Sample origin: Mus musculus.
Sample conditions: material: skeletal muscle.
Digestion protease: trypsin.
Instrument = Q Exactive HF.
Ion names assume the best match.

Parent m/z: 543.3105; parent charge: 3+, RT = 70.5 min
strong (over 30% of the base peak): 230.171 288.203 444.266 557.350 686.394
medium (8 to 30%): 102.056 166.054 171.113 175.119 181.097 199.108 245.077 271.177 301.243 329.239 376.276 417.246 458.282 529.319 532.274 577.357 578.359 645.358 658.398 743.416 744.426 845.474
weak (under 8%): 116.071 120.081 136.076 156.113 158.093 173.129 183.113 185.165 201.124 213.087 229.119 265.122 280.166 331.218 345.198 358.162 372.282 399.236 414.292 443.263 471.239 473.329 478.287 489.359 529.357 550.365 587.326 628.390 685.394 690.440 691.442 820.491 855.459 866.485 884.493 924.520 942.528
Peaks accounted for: 175.119 = y1; 288.203 = y2; 417.246 = y3; 532.274 = y4; 645.358 = y5; 744.426 = y6; 845.474 = y7; 942.528 = y8; 329.239 = b1; 444.266 = b2; 557.350 = b3; 686.394 = b4; 884.493 = b6; 158.093 = y1-NH3; 271.177 = y2-NH3; 399.236 = y3-H2O; 924.520 = y8-H2O; 866.485 = b6-H2O; 301.243 = a1; 529.357 = a3; 658.398 = a4; 171.113 = int PT-CO; 173.129 = int TV-CO; 181.097 = int PT-H2O; 183.113 = int TV-H2O; 199.108 = int PT; 201.124 = int TV; 229.119 = int DL; 245.077 = int DE; 358.162 = int DLE; 102.056 = imm(E); 230.171 = tag ion
Top candidate: (+229.16)-VDLEPTVIDEIR
Estimated confidence: almost certain
Formula: C69[13C]4H123N16[15N]O24 | Mass error: +4.0 ppm | Share of listed intensity explained: 74% | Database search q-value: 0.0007 | Protein match: Tubulin alpha-4A chain (Tuba4a, P68368) | Taxon: Mus musculus | Neutral mass: 1626.910 Da | Peptide ends: one end was not made by the enzyme